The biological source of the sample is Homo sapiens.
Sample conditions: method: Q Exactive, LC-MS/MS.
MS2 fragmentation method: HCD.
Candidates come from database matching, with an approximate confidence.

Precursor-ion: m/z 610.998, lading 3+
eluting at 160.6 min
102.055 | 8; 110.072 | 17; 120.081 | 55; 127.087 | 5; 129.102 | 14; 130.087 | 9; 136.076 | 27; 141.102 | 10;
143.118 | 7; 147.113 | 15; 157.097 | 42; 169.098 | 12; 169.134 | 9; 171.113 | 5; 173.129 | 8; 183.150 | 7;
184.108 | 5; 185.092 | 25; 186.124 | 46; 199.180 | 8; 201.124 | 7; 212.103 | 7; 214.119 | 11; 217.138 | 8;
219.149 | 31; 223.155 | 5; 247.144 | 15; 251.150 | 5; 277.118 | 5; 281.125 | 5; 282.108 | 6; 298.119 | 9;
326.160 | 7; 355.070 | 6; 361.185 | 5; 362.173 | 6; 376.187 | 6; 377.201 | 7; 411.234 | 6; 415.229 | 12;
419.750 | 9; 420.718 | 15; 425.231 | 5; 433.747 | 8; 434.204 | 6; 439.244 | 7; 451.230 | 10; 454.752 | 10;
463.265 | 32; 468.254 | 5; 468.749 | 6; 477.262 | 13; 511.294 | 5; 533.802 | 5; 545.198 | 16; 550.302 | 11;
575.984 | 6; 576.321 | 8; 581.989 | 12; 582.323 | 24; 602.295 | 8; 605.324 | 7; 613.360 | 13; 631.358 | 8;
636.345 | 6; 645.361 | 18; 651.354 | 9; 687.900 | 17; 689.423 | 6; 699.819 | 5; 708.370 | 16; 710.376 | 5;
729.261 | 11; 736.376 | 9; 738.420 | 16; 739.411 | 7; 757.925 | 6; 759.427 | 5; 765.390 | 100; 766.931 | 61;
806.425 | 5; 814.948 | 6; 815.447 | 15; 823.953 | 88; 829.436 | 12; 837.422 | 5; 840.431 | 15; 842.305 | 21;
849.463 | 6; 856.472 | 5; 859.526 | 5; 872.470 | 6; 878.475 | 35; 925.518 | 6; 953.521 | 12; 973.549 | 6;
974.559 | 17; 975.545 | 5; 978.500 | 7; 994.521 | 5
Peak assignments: 451.23: y3 +FRE | 550.30: y4 +V | 651.35: y5 +T | 708.37: y6 +G | 765.39: y7 +G | 878.48: y8 +L | 631.36: y11++ +RNI | 687.90: y12++ +I | 738.42: y13++ +T | 766.93: y14++ +G | 823.95: y15++ +N | 872.47: y16++ +P | 581.99: y16+++ | 185.09: b2 +SP | 840.43: b8 | 420.72: b8++ | 953.52: b9 +I | 477.26: b9++ | 533.80: b10++ +L | 434.20: y3-NH3 | 973.55: y9-H2O | 757.93: y14-H2O++ | 814.95: y15-H2O++ | 815.45: y15-NH3++ | 281.13: b3-H2O | 282.11: b3-NH3 | 468.25: b9-H2O++ | 468.75: b9-NH3++ | 157.10: a2 | 925.52: a9 | 605.32: precursor-NH3+++ | 143.12: internal-LG-CO | 171.11: internal-LG | 173.13: internal-TV-CO | 184.11: internal-PN-CO | 201.12: internal-TV | 212.10: internal-PN | 219.15: internal-VF-CO | 247.14: internal-VF | 102.06: imm. E | 120.08: imm. F | 582.32: y16+++ isotope
Call: SPNGTIRNILGGTVFRE, probability 99%
Mods: none
Intensity explained: 57%
Bonds covered: 13 of 16
Observed mass: 1829.972 Da